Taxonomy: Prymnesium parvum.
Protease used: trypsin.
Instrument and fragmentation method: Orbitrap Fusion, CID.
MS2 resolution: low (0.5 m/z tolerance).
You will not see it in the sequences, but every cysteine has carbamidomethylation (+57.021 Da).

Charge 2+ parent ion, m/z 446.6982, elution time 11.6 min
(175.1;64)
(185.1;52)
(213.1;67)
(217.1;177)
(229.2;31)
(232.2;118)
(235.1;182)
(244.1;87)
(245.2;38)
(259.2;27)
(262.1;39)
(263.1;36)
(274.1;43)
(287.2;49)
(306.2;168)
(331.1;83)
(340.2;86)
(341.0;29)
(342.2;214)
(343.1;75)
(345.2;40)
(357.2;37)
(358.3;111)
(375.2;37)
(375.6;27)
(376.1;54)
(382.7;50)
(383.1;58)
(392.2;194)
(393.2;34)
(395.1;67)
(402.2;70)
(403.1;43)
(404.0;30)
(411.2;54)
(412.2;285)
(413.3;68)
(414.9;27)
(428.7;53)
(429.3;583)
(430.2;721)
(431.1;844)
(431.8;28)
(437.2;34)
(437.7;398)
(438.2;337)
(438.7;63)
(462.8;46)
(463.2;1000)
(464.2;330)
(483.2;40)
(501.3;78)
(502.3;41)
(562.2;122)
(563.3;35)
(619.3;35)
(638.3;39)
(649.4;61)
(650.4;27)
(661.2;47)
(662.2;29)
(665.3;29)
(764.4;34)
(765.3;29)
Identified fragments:
y1	175.1
y2	232.2
y3	392.2
y4	463.2
y5	562.2
y6	649.4
y7	764.4
b3	244.1
b4	331.1
b5	430.2
b6	501.3
b7	661.2
y3-17	375.2
b5-18	412.2
b6-18	483.2
precursor-18^2+	437.7
y3 isotope	393.2
b5-18 isotope	413.3
y4 isotope	464.2
y5 isotope	563.3
y6 isotope	650.4
Rank 1: GADSVACGR
ID confidence: 99%
Not ruled out: none found
PTMs: only the fixed ones
Theoretical neutral mass: 891.3869 Da
Matched intensity: 48%
Backbone bonds with an ion: 7 of 8
Source protein: FMN hydroxy acid dehydrogenase domain-containing protein (AB1Y20_012453, A0AB34ILC0)
Protein positions: 453-461
Protein's organism: Prymnesium parvum
Residues the ladder does not order: G1-A2